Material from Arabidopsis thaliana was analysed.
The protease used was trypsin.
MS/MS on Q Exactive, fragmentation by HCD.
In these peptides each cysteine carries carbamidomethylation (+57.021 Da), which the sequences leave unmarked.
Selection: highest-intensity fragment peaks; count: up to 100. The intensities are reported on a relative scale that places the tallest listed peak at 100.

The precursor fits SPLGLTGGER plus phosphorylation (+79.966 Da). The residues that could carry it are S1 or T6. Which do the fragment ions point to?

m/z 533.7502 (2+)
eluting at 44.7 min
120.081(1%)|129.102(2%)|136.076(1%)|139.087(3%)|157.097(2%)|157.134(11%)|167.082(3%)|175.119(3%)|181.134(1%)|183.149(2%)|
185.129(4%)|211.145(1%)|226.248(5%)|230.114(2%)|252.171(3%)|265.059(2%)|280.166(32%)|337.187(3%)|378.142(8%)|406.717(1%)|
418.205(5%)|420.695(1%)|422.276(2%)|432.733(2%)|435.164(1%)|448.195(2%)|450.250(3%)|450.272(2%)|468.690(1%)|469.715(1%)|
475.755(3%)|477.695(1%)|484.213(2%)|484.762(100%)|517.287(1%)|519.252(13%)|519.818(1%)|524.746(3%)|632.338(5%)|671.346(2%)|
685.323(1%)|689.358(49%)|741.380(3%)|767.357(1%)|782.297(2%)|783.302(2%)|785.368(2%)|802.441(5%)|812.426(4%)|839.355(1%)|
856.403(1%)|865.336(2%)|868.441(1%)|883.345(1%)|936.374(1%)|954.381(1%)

The site is S1, and the peptide is written S(+79.97)PLGLTGGER. Fits S1, not T6: b3 at 378.142, y5 at 519.252 and y7 at 689.358.

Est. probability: 99%
Assigned peaks:
* 167.08 = b2-H3PO4
* 175.12 = y1
* 183.15 = PL-CO internal
* 211.15 = PL internal
* 265.06 = b2
* 280.17 = b3-H3PO4
* 337.19 = b4-H3PO4
* 378.14 = b3
* 418.21 = y4
* 435.16 = b4
* 450.25 = y9++
* 450.27 = b5-H3PO4
* 484.76 = parent-H3PO4++
* 519.25 = y5
* 524.75 = parent-H2O++
* 632.34 = y6
* 671.35 = y7-H2O
* 689.36 = y7
* 802.44 = y8